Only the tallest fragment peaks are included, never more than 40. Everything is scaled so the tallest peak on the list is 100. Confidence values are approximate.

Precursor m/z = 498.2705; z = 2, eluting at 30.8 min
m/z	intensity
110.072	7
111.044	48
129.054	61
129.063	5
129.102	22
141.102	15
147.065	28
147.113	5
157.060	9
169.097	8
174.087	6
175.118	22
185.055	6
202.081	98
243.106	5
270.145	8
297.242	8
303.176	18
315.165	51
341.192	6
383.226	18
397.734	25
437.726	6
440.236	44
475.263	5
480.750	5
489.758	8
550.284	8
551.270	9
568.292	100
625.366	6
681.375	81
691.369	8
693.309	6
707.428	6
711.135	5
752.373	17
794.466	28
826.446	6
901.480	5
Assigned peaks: y1 (175.118), y2 (303.176), y3 (440.236), y4 (568.292), y5 (681.375), y5++ (341.192), y6 (794.466), y6++ (397.734), b2 (202.081), b3 (315.165), y4-H2O (550.284), y4-NH3 (551.270), b2-NH3 (185.055), a2 (174.087), parent-NH3++ (489.758), immonium H (110.072)
First choice: SNLLQHQR, very likely, 90%
Modifications: none | Molecular formula: C41H70N16O13 | Monoisotopic mass: 994.5308 Da | Mass error: -4.4 ppm | Explained intensity: 62%

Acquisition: organism=Homo sapiens. The digestion used trypsin. Dissociation method: HCD.